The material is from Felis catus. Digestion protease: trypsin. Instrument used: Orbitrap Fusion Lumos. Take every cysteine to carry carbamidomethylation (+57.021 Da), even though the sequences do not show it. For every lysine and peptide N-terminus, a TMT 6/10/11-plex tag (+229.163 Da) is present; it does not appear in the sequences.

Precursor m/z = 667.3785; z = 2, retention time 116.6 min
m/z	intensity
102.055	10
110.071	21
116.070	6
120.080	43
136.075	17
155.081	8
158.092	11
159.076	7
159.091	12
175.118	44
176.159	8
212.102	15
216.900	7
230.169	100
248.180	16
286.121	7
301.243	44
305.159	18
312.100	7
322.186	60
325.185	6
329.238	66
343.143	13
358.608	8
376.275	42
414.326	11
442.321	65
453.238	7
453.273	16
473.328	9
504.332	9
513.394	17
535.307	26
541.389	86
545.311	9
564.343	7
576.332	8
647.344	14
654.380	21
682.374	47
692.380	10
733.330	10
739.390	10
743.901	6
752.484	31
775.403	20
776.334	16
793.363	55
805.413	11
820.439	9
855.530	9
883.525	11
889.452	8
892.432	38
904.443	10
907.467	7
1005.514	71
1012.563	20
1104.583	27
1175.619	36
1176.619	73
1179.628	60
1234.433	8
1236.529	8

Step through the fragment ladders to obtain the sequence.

Precursor: m/z 667.3785; charge: 2+; neutral mass: 1332.742 Da.

y series from the C-terminal end, starting value H2O + H+ (19.018):
y1 175.118: +156.100 = R
y2 322.186: +147.068 = F
y ion 793.363: +471.177 = a stretch that the mass alone does not identify
y ion 892.432: +99.069 = V
y ion 1005.514: +113.082 = L/I
Interval from the last y ion to the full peptide (MH+): 328.24 = V with the terminal +229.16

b series, reading in from the N-terminus, initial value a proton (1.007):
b1 329.238: +328.231 = V with the terminal +229.16
b2 442.321: +113.083 = L/I
b3 541.389: +99.068 = V
b5 752.484: +211.095 = a mass that would fit N + P
b6 883.525: +131.041 = M
b7 1012.563: +129.038 = E
Remainder from the last b ion to MH+ minus water: 303.18 = a mass that would fit F + R

Sequence with mass gaps: VLV<gap 211.095>MEFR. L is written for L/I.

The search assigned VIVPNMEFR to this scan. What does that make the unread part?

- PN: calculated 211.096, observed 211.095
Whole peptide: calculated 1332.743 Da, measured 1332.742.

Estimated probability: 99%
Peak annotations: 175.12 y1 +R, 322.19 y2 +F, 793.36 y6, 892.43 y7 +V, 1005.51 y8 +I, 329.24 b1 +V, 442.32 b2 +I, 541.39 b3 +V, 752.48 b5 +PN, 883.53 b6 +M, 1012.56 b7 +E, 158.09 y1-NH3, 305.16 y2-NH3, 776.33 y6-NH3, 301.24 a1, 414.33 a2, 513.39 a3, 855.53 a6, 212.10 internal PN, 343.14 internal PNM, 102.06 immonium E, 120.08 immonium F, 230.17 cleaved tag